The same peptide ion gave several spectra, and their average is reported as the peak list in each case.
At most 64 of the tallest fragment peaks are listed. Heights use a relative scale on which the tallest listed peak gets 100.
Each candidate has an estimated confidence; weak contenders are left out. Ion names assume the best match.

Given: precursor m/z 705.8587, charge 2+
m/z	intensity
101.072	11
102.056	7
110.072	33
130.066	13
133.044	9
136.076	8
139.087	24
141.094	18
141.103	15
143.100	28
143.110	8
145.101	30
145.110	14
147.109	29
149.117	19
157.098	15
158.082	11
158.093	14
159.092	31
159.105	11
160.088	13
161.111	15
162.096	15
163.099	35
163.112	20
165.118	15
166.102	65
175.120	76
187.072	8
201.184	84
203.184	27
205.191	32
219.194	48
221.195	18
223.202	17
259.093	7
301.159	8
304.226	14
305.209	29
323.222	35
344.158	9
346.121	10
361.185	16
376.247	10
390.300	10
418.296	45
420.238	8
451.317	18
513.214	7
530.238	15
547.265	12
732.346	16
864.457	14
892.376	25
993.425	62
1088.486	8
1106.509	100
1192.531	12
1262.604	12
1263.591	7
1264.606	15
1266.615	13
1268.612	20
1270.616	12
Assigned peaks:
mz,ion
175.120,y1
361.185,y3
547.265,y4
732.346,y6
892.376,y7
993.425,y8
418.296,b1
864.457,b5
158.093,y1-NH3
344.158,y3-NH3
530.238,y4-NH3
390.300,a1
346.121,int C(+57.02)GQ
101.072,imm. Q
102.056,imm. E
133.044,imm. C(cam)
159.092,imm. W
305.209,whole tag
Call: (+304.21)-LTC(+57.02)GQWGER
Match confidence: secure, 99%
Formula: C53[13C]7H95N18[15N]O18S
Intensity explained: 29%
Bond coverage: 6 of 8
From protein: Bifunctional purine biosynthesis protein PurH (purH, P15639)
Stretches of unproven order: G4-Q5, G7-E8

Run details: The sample comes from Escherichia coli. Fragmentation mode: HCD.